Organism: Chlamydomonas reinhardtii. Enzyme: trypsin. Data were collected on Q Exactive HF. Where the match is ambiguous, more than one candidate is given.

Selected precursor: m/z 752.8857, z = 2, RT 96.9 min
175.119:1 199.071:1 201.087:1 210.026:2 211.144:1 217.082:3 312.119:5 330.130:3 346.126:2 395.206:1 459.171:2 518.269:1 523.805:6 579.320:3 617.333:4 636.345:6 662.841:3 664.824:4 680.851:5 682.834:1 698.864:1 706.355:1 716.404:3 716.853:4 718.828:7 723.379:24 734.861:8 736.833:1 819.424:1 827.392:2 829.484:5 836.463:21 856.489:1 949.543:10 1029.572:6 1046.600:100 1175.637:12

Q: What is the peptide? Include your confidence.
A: [Acetyl]-ASEEPLLSGFKER (99%)

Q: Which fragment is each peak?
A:
y1	175.119
SE-H2O internal	199.071
b2	201.087
PL internal	211.144
SE internal	217.082
b3-H2O	312.119
b3	330.130
SEE internal	346.126
b4	459.171
y9²⁺	523.805
y4	579.320
y5	636.345
y6-NH3	706.355
y6	723.379
y7	836.463
y8	949.543
y9-NH3	1029.572
y9	1046.600
y10	1175.637

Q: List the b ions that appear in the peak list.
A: b2, b3 and b4.

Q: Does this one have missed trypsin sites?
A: Missed cleavage count: 1; located after K11.